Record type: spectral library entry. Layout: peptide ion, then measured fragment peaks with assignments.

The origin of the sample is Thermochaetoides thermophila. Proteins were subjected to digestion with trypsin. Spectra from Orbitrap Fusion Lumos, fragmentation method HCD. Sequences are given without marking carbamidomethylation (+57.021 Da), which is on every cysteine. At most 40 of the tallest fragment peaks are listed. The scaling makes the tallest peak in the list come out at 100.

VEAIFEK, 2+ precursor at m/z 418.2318
183.0764	3	int(EA-H2O)
183.1127	7	?
185.1284	14	int(AI)
189.0871	2	?
201.0871	13	int(EA)
201.1233	100	a2
229.1182	50	b2
233.1648	4	int(IF-CO)
240.1343	9	?
249.1234	10	int(FE-CO)
258.1448	30	y2-H2O
261.1598	6	int(IF)
268.1657	3	?
276.1554	36	y2
277.1183	22	int(FE)
287.1755	4	?
295.1292	2	?
296.1606	5	int(EAI-H2O)
300.1555	10	b3
314.1711	16	int(EAI)
330.1299	1	?
332.1969	15	int(AIF)
348.1553	2	?
387.2027	4	?
390.2026	4	int(IFE)
405.2130	2	y3-H2O
415.2332	2	?
423.2237	80	y3
433.2442	6	?
443.2283	2	?
461.2394	9	int(EAIF)
462.2677	2	?
477.1979	3	?
536.3077	20	y4
562.2875	1	?
589.3340	1	y5-H2O
590.2813	2	?
607.3448	89	y5
718.3763	18	y6-H2O
736.3870	66	y6
Conf.: confident

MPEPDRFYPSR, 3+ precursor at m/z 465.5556
182.7506	2	?
185.2938	2	?
199.1076	18	int(PE-CO)
200.2220	2	?
201.1056	2	a2
201.1232	5	?
204.3469	2	?
227.1023	14	int(PE)
239.3533	2	?
255.7407	2	?
296.5696	2	?
326.8212	2	?
357.2186	3	?
358.1426	4	b3
359.2035	10	y3
413.2222	14	y6++
421.8750	13	y10+++
425.7611	2	?
443.8149	2	?
449.5545	5	?
510.7477	8	y8-NH3++
519.2614	93	y8++
559.3548	4	?
574.7711	3	?
575.2786	4	?
583.7822	23	y9++
614.3000	2	?
623.7971	6	y10-NH3++
631.2420	2	?
632.3091	100	y10++
660.4027	5	?
669.3350	5	y5
682.6041	2	?
731.4403	30	?
917.4388	2	?
969.3069	3	?
975.4260	2	?
1020.4904	6	y8-NH3
Conf.: confident

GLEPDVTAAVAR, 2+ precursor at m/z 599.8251
185.0919	3	int(PD-CO)
187.1076	3	?
199.1441	1	?
209.0921	2	?
213.0869	16	int(PD)
246.1560	5	y2
284.1605	2	?
300.1555	6	b3
312.1555	9	int(PDV)
324.1194	3	?
343.1973	1	int(VTAA)
345.2242	4	y3
395.1927	7	?
413.2025	2	int(PDVT)
416.2613	9	y4
423.1872	1	?
441.2432	1	y9-H2O++
441.2729	1	?
450.2507	48	y9++
466.2306	1	?
484.2405	1	int(PDVTA)
487.2987	17	y5
524.2354	2	?
554.3410	2	?
555.2772	2	int(PDVTAA)
577.2610	1	?
588.3461	42	y6
590.8229	2	prec-H2O++
687.4144	24	y7
692.3959	8	?
700.3632	1	?
777.4501	1	?
777.9521	2	?
802.4412	17	y8
827.9730	1	?
828.4759	2	?
899.4934	100	y9
1000.5125	1	?
1010.5247	4	y10-H2O
1028.5361	6	y10
Conf.: confident

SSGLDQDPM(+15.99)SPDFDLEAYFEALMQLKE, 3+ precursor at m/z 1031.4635
242.1862	25	int(LK)
243.1338	15	int(LE)
245.0950	25	int(PM(+15.99))
259.1280	18	y2-NH3
260.1060	27	int(MQ)
276.1552	100	y2
277.1180	28	int(FE)
332.1277	23	int(PM(+15.99)S)
348.1541	27	int(FEA)
373.1903	40	int(LMQ)
389.2397	32	y3
406.8111	15	?
460.2033	31	b5
475.1808	40	int(PDFD)
499.2858	17	y4-H2O
517.2985	30	y4
529.2242	17	?
562.2117	25	?
588.2607	35	b6
648.3390	56	y5
703.2886	79	b7
717.3093	20	int(PDFDLE)
761.4218	32	y6
806.3018	64	?
811.8384	18	?
832.4620	27	y7
883.3839	18	b9-CH4SO
896.4740	15	?
921.3264	21	?
947.3683	27	b9
961.5018	47	y8
992.8986	16	?
1034.4087	59	b10
1108.5669	46	y9
1271.6306	43	y10
1342.6654	42	y11
1393.5657	21	b13
1471.6976	16	y12
1508.5861	48	b14
1821.7324	18	b17
Conf.: confident